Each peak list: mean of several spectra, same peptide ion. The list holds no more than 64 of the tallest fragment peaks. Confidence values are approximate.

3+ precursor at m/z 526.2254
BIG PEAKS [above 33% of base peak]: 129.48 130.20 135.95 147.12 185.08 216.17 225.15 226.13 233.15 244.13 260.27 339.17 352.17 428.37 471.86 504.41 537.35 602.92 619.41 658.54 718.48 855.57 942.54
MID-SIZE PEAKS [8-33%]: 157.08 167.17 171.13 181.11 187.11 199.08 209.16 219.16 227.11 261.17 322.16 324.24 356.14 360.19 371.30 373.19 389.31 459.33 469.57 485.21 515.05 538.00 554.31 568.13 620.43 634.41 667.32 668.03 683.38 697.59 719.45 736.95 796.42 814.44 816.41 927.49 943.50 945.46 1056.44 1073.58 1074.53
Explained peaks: [(147.12, "y1 +K"), (260.27, "y2 +L"), (389.31, "y3 +E"), (504.41, "y4 +D"), (619.41, "y5 +D"), (718.48, "y6 +V"), (855.57, "y7 +H"), (428.37, "y7++"), (942.54, "y8 +S"), (471.86, "y8++"), (1073.58, "y9 +M"), (602.92, "y10++ +M"), (667.32, "y11++ +E"), (244.13, "b2 +NE"), (373.19, "b3 +E"), (371.30, "y3-H2O"), (356.14, "b3-NH3"), (216.17, "a2"), (537.35, "y9++ or b9++"), (620.43, "y5 isotope"), (719.45, "y6 isotope"), (943.50, "y8 isotope")]
Sequence: NEEMMSHVDDELK
Probability correct: 0.99
Not ruled out: none
Bond coverage: 11 of 12
Stretches of unproven order: N1-E2

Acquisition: Sample source (organism): Zea mays. Which fragmentation method? HCD. Fragment masses are of low resolution, good to about 0.5 m/z.